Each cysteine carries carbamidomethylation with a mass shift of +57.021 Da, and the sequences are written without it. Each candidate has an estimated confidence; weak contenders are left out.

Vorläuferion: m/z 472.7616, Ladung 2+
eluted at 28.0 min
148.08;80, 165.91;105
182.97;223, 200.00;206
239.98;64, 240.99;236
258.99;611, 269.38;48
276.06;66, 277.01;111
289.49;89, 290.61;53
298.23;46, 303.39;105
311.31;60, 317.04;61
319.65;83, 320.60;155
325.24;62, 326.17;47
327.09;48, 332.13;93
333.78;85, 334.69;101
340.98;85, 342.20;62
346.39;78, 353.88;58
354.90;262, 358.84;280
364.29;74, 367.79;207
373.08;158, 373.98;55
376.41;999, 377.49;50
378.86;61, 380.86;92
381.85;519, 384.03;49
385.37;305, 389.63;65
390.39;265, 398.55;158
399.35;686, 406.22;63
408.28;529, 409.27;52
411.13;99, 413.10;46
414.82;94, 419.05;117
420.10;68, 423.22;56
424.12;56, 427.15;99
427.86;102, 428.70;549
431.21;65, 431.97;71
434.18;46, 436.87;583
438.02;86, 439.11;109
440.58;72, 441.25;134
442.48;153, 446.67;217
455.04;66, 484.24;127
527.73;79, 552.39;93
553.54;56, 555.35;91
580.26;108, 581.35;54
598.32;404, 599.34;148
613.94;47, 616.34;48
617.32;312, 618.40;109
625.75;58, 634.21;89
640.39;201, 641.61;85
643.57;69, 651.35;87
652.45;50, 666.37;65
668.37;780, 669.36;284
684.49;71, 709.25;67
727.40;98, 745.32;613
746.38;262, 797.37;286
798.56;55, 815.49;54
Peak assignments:
148.08  y1
277.01  y2
617.32  y5
745.32  y6
200.00  b2
484.24  b4
555.35  b5
668.37  b6
797.37  b7
399.35  b7++
258.99  y2-H2O
727.40  y6-H2O
182.97  b2-NH3
651.35  b6-NH3
618.40  y5 isotope
669.36  b6 isotope
746.38  y6 isotope
798.56  b7 isotope
Possible identities:
#1 AQKRAIEE: near certain
Modified residues: none
Elemental formula: C39H69N13O14
Precursor mass error: -0.0 ppm
Matched intensity: 32%
Bond coverage: 6 of 7
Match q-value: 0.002
From protein: Eukaryotic translation initiation factor 3 subunit A (tif32, O74760)
Location: 815-822
Protein's organism: Schizosaccharomyces pombe
Observed mass: 943.509 Da

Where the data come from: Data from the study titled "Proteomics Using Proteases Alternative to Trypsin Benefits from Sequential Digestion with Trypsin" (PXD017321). The specimen is from Schizosaccharomyces pombe OY26. Recorded for this sample: strain: oy26; material: whole cell lysate; extract: in-gel digest with GluC. Enzymatic digestion was performed using Glu-C. Instrument: LTQ Orbitrap Elite; fragmentation: CID. Low-resolution MS/MS; allow 0.5 m/z on fragment masses.